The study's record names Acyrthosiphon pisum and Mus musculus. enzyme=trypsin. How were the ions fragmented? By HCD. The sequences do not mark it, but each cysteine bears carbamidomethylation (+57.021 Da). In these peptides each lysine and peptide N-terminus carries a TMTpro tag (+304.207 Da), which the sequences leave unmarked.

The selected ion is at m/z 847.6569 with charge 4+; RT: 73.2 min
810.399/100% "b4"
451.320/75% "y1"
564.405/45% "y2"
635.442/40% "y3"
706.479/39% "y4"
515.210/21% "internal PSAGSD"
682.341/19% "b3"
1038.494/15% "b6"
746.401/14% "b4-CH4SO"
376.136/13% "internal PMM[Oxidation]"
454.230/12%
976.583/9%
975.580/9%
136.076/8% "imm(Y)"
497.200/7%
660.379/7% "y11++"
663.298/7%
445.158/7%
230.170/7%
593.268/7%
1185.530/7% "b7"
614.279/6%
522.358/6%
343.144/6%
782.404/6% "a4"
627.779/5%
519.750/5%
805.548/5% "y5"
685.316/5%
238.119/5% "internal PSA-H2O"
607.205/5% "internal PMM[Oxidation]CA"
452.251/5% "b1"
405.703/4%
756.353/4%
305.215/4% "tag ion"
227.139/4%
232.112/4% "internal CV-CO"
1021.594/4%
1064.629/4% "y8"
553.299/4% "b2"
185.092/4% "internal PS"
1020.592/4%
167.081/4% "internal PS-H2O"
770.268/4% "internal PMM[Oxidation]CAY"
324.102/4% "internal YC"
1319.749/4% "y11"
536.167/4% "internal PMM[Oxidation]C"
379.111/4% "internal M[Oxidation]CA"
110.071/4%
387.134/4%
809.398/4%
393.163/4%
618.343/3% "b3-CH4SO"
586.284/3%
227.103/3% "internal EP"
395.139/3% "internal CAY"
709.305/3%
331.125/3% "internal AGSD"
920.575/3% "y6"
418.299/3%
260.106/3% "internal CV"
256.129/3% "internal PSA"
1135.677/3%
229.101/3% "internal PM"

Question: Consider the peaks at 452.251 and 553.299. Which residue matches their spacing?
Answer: The step is 101.048; threonine (T) has residue mass 101.048 and matches it.

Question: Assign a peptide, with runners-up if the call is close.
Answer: M[Oxidation]TEQPMM[Oxidation]CAYCVTEPSAGSDVAAIK (high)